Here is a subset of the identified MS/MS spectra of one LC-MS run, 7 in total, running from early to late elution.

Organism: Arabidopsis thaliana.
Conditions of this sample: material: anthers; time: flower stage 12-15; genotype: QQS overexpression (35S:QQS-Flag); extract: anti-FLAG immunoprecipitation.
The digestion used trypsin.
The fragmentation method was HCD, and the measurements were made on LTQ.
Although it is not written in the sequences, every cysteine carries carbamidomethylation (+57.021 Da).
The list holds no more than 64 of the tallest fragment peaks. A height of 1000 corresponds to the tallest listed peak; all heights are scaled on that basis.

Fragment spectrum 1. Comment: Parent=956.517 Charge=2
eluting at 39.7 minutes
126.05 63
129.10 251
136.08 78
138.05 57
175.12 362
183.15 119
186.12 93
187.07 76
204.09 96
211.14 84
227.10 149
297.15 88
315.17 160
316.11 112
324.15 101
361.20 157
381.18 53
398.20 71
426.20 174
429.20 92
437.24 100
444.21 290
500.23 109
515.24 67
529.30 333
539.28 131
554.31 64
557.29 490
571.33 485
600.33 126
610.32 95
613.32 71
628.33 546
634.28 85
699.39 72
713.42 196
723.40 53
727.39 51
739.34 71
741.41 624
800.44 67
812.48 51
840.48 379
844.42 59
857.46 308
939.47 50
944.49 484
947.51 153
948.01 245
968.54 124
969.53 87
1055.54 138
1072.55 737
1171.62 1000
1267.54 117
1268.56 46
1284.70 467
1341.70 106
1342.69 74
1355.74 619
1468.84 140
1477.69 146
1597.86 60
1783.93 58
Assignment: KGEEIAIVQSGTQPIWR
Probability: 0.99
Theoretical neutral mass: 1911.0214 Da; Precursor neutral mass: 1911.019 Da
Interpreted peaks:
126.05 63 [?]
129.10 251 [?]
136.08 78 [?]
138.05 57 [?]
175.12 362 [y1]
183.15 119 [int. PI-CO]
186.12 93 [b2]
187.07 76 [int. GE]
204.09 96 [?]
211.14 84 [int. PI]
227.10 149 [?]
297.15 88 [b3-H2O]
315.17 160 [b3]
316.11 112 [int. GEE]
324.15 101 [?]
361.20 157 [y2]
381.18 53 [?]
398.20 71 [?]
426.20 174 [b4-H2O]
429.20 92 [int. GEEI]
437.24 100 [?]
444.21 290 [b4]
500.23 109 [?]
515.24 67 [?]
529.30 333 [a5]
539.28 131 [b5-H2O]
554.31 64 [y4-NH3]
557.29 490 [b5]
571.33 485 [y4]
600.33 126 [a6]
610.32 95 [b6-H2O]
613.32 71 [?]
628.33 546 [b6]
634.28 85 [?]
699.39 72 [y5]
713.42 196 [a7]
723.40 53 [b7-H2O]
727.39 51 [?]
739.34 71 [?]
741.41 624 [b7]
800.44 67 [y6]
812.48 51 [a8]
840.48 379 [b8]
844.42 59 [?]
857.46 308 [y7]
939.47 50 [?]
944.49 484 [y8]
947.51 153 [precursor-H2O++]
948.01 245 [precursor-NH3++]
968.54 124 [b9]
969.53 87 [?]
1055.54 138 [?]
1072.55 737 [y9]
1171.62 1000 [y10]
1267.54 117 [?]
1268.56 46 [?]
1284.70 467 [y11]
1341.70 106 [b13]
1342.69 74 [?]
1355.74 619 [y12]
1468.84 140 [y13]
1477.69 146 [?]
1597.86 60 [y14]
1783.93 58 [y16]

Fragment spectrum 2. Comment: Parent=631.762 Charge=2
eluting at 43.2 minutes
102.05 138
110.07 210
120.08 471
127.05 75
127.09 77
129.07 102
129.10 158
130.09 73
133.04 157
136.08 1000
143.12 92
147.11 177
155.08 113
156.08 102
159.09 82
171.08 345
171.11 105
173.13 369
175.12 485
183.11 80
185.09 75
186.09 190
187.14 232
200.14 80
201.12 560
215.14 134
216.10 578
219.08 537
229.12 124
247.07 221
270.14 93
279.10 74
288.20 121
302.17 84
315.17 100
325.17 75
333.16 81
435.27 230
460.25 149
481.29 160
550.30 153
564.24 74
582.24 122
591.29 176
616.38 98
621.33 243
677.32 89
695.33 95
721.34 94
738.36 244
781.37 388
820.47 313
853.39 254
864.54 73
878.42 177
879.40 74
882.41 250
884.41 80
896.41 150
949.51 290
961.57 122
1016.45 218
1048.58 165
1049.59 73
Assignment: DMYDFMAVDR
Probability: 0.99
Theoretical neutral mass: 1261.5107 Da; Precursor neutral mass: 1261.509 Da
Interpreted peaks:
102.05 138 [?]
110.07 210 [?]
120.08 471 [F immonium]
127.05 75 [?]
127.09 77 [?]
129.07 102 [?]
129.10 158 [?]
130.09 73 [?]
133.04 157 [?]
136.08 1000 [Y immonium]
143.12 92 [?]
147.11 177 [?]
155.08 113 [?]
156.08 102 [?]
159.09 82 [?]
171.08 345 [?]
171.11 105 [?]
173.13 369 [?]
175.12 485 [y1]
183.11 80 [?]
185.09 75 [?]
186.09 190 [?]
187.14 232 [?]
200.14 80 [?]
201.12 560 [?]
215.14 134 [?]
216.10 578 [?]
219.08 537 [a2]
229.12 124 [?]
247.07 221 [b2]
270.14 93 [?]
279.10 74 [?]
288.20 121 [?]
302.17 84 [?]
315.17 100 [?]
325.17 75 [?]
333.16 81 [?]
435.27 230 [?]
460.25 149 [y4]
481.29 160 [?]
550.30 153 [?]
564.24 74 [?]
582.24 122 [?]
591.29 176 [y5]
616.38 98 [?]
621.33 243 [?]
677.32 89 [?]
695.33 95 [?]
721.34 94 [y6-NH3]
738.36 244 [y6]
781.37 388 [?]
820.47 313 [?]
853.39 254 [y7]
864.54 73 [?]
878.42 177 [?]
879.40 74 [?]
882.41 250 [?]
884.41 80 [?]
896.41 150 [?]
949.51 290 [?]
961.57 122 [?]
1016.45 218 [y8]
1048.58 165 [?]
1049.59 73 [?]

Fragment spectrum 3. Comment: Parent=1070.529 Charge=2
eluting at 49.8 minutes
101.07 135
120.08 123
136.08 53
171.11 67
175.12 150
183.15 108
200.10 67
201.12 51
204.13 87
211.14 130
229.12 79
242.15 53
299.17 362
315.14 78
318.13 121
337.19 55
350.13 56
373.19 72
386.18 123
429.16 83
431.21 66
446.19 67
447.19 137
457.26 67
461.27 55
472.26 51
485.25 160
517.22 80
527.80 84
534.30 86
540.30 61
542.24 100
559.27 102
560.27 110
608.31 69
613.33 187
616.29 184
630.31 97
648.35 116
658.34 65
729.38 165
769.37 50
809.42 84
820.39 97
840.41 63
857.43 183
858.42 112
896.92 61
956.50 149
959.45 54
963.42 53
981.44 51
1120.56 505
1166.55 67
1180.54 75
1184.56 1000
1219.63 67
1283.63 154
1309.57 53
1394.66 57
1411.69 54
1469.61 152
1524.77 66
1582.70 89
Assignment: VAQWMLQVPGATSYM(ox)GSIGK
Probability: 0.99
Theoretical neutral mass: 2139.0493 Da; Precursor neutral mass: 2139.043 Da
Interpreted peaks:
101.07 135 [Q immonium]
120.08 123 [?]
136.08 53 [Y immonium]
171.11 67 [b2]
175.12 150 [?]
183.15 108 [?]
200.10 67 [int. AQ]
201.12 51 [int. SI]
204.13 87 [y2]
211.14 130 [?]
229.12 79 [?]
242.15 53 [int. LQ]
299.17 362 [b3]
315.14 78 [int. QW]
318.13 121 [int. WM]
337.19 55 [?]
350.13 56 [?]
373.19 72 [int. MLQ]
386.18 123 [int. AQW]
429.16 83 [?]
431.21 66 [int. WML]
446.19 67 [int. QWM]
447.19 137 [?]
457.26 67 [a4]
461.27 55 [y5]
472.26 51 [int. MLQV]
485.25 160 [b4]
517.22 80 [?]
527.80 84 [?]
534.30 86 [?]
540.30 61 [?]
542.24 100 [?]
559.27 102 [int. QWML]
560.27 110 [?]
608.31 69 [y6]
613.33 187 [?]
616.29 184 [b5]
630.31 97 [?]
648.35 116 [?]
658.34 65 [?]
729.38 165 [b6]
769.37 50 [?]
809.42 84 [?]
820.39 97 [?]
840.41 63 [b7-NH3]
857.43 183 [b7]
858.42 112 [?]
896.92 61 [?]
956.50 149 [b8]
959.45 54 [y9]
963.42 53 [?]
981.44 51 [?]
1120.56 505 [y12-CH4SO]
1166.55 67 [y12-H2O]
1180.54 75 [?]
1184.56 1000 [y12]
1219.63 67 [y13-CH4SO]
1283.63 154 [y13]
1309.57 53 [?]
1394.66 57 [y14-NH3]
1411.69 54 [y14]
1469.61 152 [?]
1524.77 66 [y15]
1582.70 89 [?]

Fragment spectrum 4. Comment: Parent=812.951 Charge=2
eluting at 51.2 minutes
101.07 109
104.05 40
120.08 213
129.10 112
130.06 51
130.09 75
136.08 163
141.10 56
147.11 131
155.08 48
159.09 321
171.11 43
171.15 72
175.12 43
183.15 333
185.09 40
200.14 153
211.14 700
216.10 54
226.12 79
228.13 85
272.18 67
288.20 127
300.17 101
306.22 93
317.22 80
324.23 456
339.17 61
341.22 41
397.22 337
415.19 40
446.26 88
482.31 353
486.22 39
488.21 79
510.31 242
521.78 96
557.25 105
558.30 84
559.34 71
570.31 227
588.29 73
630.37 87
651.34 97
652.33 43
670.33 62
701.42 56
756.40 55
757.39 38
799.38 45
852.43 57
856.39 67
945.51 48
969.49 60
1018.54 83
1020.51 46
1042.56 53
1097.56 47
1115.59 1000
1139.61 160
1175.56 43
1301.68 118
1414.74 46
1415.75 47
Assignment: LPLWPSTEAAIEGIK
Probability: 0.99
Theoretical neutral mass: 1623.8872 Da; Precursor neutral mass: 1623.887 Da
Interpreted peaks:
101.07 109 [?]
104.05 40 [?]
120.08 213 [?]
129.10 112 [y1-H2O]
130.06 51 [?]
130.09 75 [y1-NH3]
136.08 163 [?]
141.10 56 [?]
147.11 131 [y1]
155.08 48 [?]
159.09 321 [W immonium]
171.11 43 [int. GI]
171.15 72 [?]
175.12 43 [?]
183.15 333 [a2]
185.09 40 [int. PS]
200.14 153 [?]
211.14 700 [b2]
216.10 54 [?]
226.12 79 [?]
228.13 85 [?]
272.18 67 [int. LW-CO]
288.20 127 [?]
300.17 101 [int. LW]
306.22 93 [b3-H2O]
317.22 80 [y3]
324.23 456 [b3]
339.17 61 [?]
341.22 41 [?]
397.22 337 [int. PLW]
415.19 40 [?]
446.26 88 [y4]
482.31 353 [a4]
486.22 39 [int. PSTEA]
488.21 79 [?]
510.31 242 [b4]
521.78 96 [?]
557.25 105 [int. PSTEAA]
558.30 84 [y11++]
559.34 71 [y5]
570.31 227 [?]
588.29 73 [?]
630.37 87 [?]
651.34 97 [y12++]
652.33 43 [?]
670.33 62 [?]
701.42 56 [y7]
756.40 55 [?]
757.39 38 [?]
799.38 45 [?]
852.43 57 [?]
856.39 67 [?]
945.51 48 [?]
969.49 60 [?]
1018.54 83 [y10]
1020.51 46 [?]
1042.56 53 [?]
1097.56 47 [?]
1115.59 1000 [y11]
1139.61 160 [?]
1175.56 43 [?]
1301.68 118 [y12]
1414.74 46 [?]
1415.75 47 [?]

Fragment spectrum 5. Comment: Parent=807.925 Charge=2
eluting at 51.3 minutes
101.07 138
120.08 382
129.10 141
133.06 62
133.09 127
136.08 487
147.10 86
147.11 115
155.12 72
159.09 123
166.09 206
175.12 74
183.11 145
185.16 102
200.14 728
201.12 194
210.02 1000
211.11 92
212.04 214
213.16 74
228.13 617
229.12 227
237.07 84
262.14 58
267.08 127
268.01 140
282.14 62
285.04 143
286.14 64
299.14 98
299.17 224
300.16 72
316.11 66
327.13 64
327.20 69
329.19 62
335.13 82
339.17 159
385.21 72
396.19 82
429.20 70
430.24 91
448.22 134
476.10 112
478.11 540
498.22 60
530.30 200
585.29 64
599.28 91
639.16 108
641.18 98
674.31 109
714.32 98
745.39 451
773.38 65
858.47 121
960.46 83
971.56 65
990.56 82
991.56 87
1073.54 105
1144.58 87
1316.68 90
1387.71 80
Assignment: NLASEELLPSLWDK
Probability: 0.99
Theoretical neutral mass: 1613.8301 Da; Precursor neutral mass: 1613.835 Da
Interpreted peaks:
101.07 138 [?]
120.08 382 [?]
129.10 141 [y1-H2O]
133.06 62 [?]
133.09 127 [?]
136.08 487 [?]
147.10 86 [?]
147.11 115 [y1]
155.12 72 [?]
159.09 123 [W immonium]
166.09 206 [?]
175.12 74 [?]
183.11 145 [?]
185.16 102 [?]
200.14 728 [a2]
201.12 194 [?]
210.02 1000 [?]
211.11 92 [b2-NH3]
212.04 214 [?]
213.16 74 [?]
228.13 617 [b2]
229.12 227 [?]
237.07 84 [?]
262.14 58 [y2]
267.08 127 [?]
268.01 140 [?]
282.14 62 [b3-NH3]
285.04 143 [?]
286.14 64 [?]
299.14 98 [?]
299.17 224 [b3]
300.16 72 [?]
316.11 66 [?]
327.13 64 [?]
327.20 69 [?]
329.19 62 [?]
335.13 82 [?]
339.17 159 [?]
385.21 72 [?]
396.19 82 [?]
429.20 70 [?]
430.24 91 [?]
448.22 134 [y3]
476.10 112 [?]
478.11 540 [?]
498.22 60 [b5-NH3]
530.30 200 [?]
585.29 64 [?]
599.28 91 [int. PSLWD]
639.16 108 [?]
641.18 98 [?]
674.31 109 [?]
714.32 98 [?]
745.39 451 [y6]
773.38 65 [?]
858.47 121 [y7]
960.46 83 [?]
971.56 65 [y8]
990.56 82 [?]
991.56 87 [?]
1073.54 105 [?]
1144.58 87 [?]
1316.68 90 [y11]
1387.71 80 [y12]

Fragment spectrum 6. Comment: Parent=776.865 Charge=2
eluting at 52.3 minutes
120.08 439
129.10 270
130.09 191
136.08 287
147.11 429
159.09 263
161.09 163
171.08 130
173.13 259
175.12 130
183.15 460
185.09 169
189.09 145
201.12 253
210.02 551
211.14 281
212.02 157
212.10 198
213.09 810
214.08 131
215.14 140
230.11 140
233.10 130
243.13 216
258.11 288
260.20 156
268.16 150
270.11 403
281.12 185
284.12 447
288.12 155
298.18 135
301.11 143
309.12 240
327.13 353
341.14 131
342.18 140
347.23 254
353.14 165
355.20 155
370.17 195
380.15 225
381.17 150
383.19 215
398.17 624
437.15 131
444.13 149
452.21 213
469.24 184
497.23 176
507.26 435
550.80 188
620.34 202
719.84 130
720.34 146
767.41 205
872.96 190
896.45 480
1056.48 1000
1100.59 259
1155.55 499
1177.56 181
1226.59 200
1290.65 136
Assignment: GGPDAVCEFLCSLK
Probability: 0.99
Theoretical neutral mass: 1551.7062 Da; Precursor neutral mass: 1551.715 Da
Interpreted peaks:
120.08 439 [F immonium]
129.10 270 [y1-H2O]
130.09 191 [y1-NH3]
136.08 287 [?]
147.11 429 [y1]
159.09 263 [?]
161.09 163 [?]
171.08 130 [?]
173.13 259 [?]
175.12 130 [?]
183.15 460 [?]
185.09 169 [?]
189.09 145 [?]
201.12 253 [?]
210.02 551 [?]
211.14 281 [?]
212.02 157 [?]
212.10 198 [b3]
213.09 810 [?]
214.08 131 [?]
215.14 140 [?]
230.11 140 [?]
233.10 130 [?]
243.13 216 [?]
258.11 288 [?]
260.20 156 [y2]
268.16 150 [?]
270.11 403 [int. GPD]
281.12 185 [?]
284.12 447 [int. PDA]
288.12 155 [?]
298.18 135 [?]
301.11 143 [?]
309.12 240 [b4-H2O]
327.13 353 [b4]
341.14 131 [int. GPDA]
342.18 140 [?]
347.23 254 [y3]
353.14 165 [?]
355.20 155 [?]
370.17 195 [?]
380.15 225 [?]
381.17 150 [?]
383.19 215 [int. PDAV]
398.17 624 [b5]
437.15 131 [int. CEF]
444.13 149 [?]
452.21 213 [?]
469.24 184 [a6]
497.23 176 [b6]
507.26 435 [y4]
550.80 188 [?]
620.34 202 [y5]
719.84 130 [y12++]
720.34 146 [y12++ 13C]
767.41 205 [y6]
872.96 190 [?]
896.45 480 [y7]
1056.48 1000 [y8]
1100.59 259 [?]
1155.55 499 [y9]
1177.56 181 [?]
1226.59 200 [y10]
1290.65 136 [?]

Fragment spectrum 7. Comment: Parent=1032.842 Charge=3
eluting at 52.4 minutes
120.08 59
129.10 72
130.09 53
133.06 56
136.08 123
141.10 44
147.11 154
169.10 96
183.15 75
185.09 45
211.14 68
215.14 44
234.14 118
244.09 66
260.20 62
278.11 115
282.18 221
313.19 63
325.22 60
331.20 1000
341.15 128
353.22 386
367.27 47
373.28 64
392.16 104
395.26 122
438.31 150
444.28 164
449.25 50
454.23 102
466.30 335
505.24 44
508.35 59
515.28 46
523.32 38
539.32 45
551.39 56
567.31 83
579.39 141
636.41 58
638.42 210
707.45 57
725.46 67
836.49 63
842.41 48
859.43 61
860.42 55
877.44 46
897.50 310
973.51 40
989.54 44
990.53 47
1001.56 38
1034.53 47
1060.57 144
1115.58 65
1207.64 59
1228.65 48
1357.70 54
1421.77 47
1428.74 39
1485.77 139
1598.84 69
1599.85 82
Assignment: YNNLSATILIDQGENDQFYPDQLLPSK
Probability: 0.90
Theoretical neutral mass: 3095.5088 Da; Precursor neutral mass: 3095.504 Da
Interpreted peaks:
120.08 59 [F immonium]
129.10 72 [y1-H2O]
130.09 53 [y1-NH3]
133.06 56 [?]
136.08 123 [Y immonium]
141.10 44 [?]
147.11 154 [y1]
169.10 96 [?]
183.15 75 [int. LP-CO]
185.09 45 [int. PS]
211.14 68 [int. LP]
215.14 44 [int. TI]
234.14 118 [y2]
244.09 66 [int. DQ]
260.20 62 [?]
278.11 115 [b2]
282.18 221 [?]
313.19 63 [y3-H2O]
325.22 60 [?]
331.20 1000 [y3]
341.15 128 [int. PDQ]
353.22 386 [?]
367.27 47 [?]
373.28 64 [?]
392.16 104 [b3]
395.26 122 [?]
438.31 150 [?]
444.28 164 [y4]
449.25 50 [y8++]
454.23 102 [int. PDQL]
466.30 335 [?]
505.24 44 [b4]
508.35 59 [?]
515.28 46 [?]
523.32 38 [?]
539.32 45 [?]
551.39 56 [?]
567.31 83 [int. PDQLL]
579.39 141 [?]
636.41 58 [?]
638.42 210 [?]
707.45 57 [?]
725.46 67 [?]
836.49 63 [?]
842.41 48 [?]
859.43 61 [b8-H2O]
860.42 55 [b8-NH3]
877.44 46 [b8]
897.50 310 [y8]
973.51 40 [?]
989.54 44 [?]
990.53 47 [b9]
1001.56 38 [?]
1034.53 47 [?]
1060.57 144 [y9]
1115.58 65 [?]
1207.64 59 [y10]
1228.65 48 [?]
1357.70 54 [?]
1421.77 47 [?]
1428.74 39 [?]
1485.77 139 [?]
1598.84 69 [?]
1599.85 82 [?]
Probably co-isolated: APIAILGAEIDQM(ox)SPPALLK [z=2] - b2 169.10, y2 260.20, b3 282.18, b4 353.22, y3 373.28, b5 466.30, b6 579.39, b7 636.41, y6 638.42, b8 707.45, y7 725.46, b9 836.49, y10 1115.58, y12 1357.70, y13 1428.74, y14 1485.77, y15 1598.84